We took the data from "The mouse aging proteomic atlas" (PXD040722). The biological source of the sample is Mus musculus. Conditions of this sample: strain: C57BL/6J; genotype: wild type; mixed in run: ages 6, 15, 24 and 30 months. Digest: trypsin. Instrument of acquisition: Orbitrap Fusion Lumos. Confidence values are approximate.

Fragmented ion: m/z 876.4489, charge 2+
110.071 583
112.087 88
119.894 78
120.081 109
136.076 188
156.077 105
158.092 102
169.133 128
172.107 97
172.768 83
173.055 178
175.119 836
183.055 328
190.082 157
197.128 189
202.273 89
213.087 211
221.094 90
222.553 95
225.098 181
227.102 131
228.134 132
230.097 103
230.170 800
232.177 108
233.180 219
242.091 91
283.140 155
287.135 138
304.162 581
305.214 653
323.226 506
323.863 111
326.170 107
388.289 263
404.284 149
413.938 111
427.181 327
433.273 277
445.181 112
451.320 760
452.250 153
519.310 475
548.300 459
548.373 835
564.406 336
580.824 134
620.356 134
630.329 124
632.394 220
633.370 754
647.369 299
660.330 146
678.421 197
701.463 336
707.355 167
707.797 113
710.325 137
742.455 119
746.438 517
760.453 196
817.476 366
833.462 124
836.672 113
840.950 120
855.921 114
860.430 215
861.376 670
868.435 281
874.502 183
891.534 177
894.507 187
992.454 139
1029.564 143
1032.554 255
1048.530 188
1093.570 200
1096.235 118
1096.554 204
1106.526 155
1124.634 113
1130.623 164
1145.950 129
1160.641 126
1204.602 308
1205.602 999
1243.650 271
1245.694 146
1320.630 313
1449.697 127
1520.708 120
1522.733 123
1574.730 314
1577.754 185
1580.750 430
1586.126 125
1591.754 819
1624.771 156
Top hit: (+304.21)-QDVLNW(+31.99)LNEER (confidence 0.90)
Calculated monoisotopic mass: 1750.8811 Da
Source protein: Serine/threonine-protein phosphatase 6 regulatory subunit 3 (Ppp6r3, Q922D4)
Protein positions: 180-190
Species: Mus musculus
Precursor neutral mass: 1750.883 Da
Peak identities: 175.119 is y1, 861.376 is y6-NH3, 305.214 is whole tag, 304.162 is y2, 548.300 is b2, 1204.602 is y9, 647.369 is b3, 433.273 is b1, 760.453 is b4, 874.502 is b5, 660.330 is y5, 992.454 is y7, 287.135 is y2-NH3, 158.092 is y1-NH3, 112.087 is immonium R-NH3